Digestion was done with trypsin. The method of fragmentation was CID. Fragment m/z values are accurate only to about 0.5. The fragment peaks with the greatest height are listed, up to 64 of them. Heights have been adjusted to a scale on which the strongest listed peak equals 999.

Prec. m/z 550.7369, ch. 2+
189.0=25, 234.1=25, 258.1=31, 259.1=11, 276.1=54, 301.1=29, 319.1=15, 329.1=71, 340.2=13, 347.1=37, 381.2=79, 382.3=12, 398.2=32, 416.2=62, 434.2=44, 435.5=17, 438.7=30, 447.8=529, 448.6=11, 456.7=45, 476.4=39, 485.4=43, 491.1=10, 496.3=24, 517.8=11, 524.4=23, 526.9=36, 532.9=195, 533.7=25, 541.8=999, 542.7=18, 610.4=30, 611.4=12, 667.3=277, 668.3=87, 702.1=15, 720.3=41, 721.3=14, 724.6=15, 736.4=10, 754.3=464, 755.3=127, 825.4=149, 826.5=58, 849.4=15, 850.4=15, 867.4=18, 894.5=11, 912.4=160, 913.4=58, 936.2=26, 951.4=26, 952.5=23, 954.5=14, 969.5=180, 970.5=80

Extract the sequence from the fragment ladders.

The 2+ precursor ion, m/z 550.7369, has neutral mass 1099.459 Da.

We read the y series from the C-terminus, starting from water plus a proton (19.018):
y2 234.1: +215.1 = a mass that would fit K/Q + S, or N + T
y3 381.2: +147.1 = F
y4 496.3: +115.1 = D
y5 610.4: +114.1 = N
y6 667.3: +56.9 = G
y7 754.3: +87.0 = S
y8 825.4: +71.1 = A
y9 912.4: +87.0 = S
y10 969.5: +57.1 = G
Delta mass, final y ion to intact peptide (MH+): 131.0 = M

b series, read from the N-terminus, beginning at a proton (1.007):
b2 189.0: +188.0 = a mass that would fit G + M, or S + T
b3 276.1: +87.1 = S
b4 347.1: +71.0 = A
b5 434.2: +87.1 = S
b(n) 720.3: +286.1 = unidentified residues
MH+ minus water minus the last b ion: 362.2 = unidentified residues

Combined: MGSASGNDF<215.1>. These steps give only the mass of each gap.

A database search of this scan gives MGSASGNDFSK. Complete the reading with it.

SK weighs 215.127, for the gap of 215.1.
Peptide mass: 1099.460 Da (calculated).

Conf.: firm, 99%
Peak identities:
* 234.1 = y2
* 381.2 = y3
* 496.3 = y4
* 610.4 = y5
* 667.3 = y6
* 754.3 = y7
* 825.4 = y8
* 912.4 = y9
* 456.7 = y9^2
* 969.5 = y10
* 485.4 = y10^2
* 189.0 = b2
* 276.1 = b3
* 347.1 = b4
* 434.2 = b5
* 720.3 = b8
* 447.8 = y9-H2O^2
* 951.4 = y10-H2O
* 258.1 = b3-H2O
* 329.1 = b4-H2O
* 416.2 = b5-H2O
* 541.8 = prec-H2O^2
* 382.3 = y3 M+1
* 611.4 = y5 M+1
* 668.3 = y6 M+1
* 721.3 = b8 M+1
* 755.3 = y7 M+1
* 826.5 = y8 M+1
* 913.4 = y9 M+1
* 970.5 = y10 M+1